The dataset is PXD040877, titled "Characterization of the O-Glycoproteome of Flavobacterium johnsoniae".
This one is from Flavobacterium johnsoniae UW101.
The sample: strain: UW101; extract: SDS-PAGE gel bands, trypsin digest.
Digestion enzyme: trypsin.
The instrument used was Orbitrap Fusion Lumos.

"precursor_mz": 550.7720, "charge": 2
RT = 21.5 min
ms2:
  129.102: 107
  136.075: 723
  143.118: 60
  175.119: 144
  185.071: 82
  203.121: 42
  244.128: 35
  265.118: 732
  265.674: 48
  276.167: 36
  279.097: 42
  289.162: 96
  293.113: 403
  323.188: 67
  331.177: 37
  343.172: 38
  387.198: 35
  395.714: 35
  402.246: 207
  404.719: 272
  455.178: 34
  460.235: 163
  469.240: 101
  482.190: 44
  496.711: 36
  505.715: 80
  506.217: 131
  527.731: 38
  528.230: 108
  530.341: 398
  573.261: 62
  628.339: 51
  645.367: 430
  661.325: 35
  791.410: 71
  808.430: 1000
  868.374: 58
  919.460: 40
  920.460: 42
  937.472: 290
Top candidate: YEYDKLNR (0.99)
PTMs: none
Elemental formula: C49H73N13O16
Precursor error: -0.3 ppm
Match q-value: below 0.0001
Order taken from the database: none
Assignments: 136.08 imm(Y); 175.12 y1; 244.13 DK internal; 265.12 a2; 265.67 y4++; 279.10 YD internal; 289.16 y2; 293.11 b2; 323.19 y5++; 395.71 y6-H2O++; 402.25 y3; 404.72 y6++; 460.24 y7-H2O++; 469.24 y7++; 530.34 y4; 628.34 y5-NH3; 645.37 y5; 791.41 y6-NH3; 808.43 y6; 919.46 y7-H2O; 920.46 y7-H2O 13C; 937.47 y7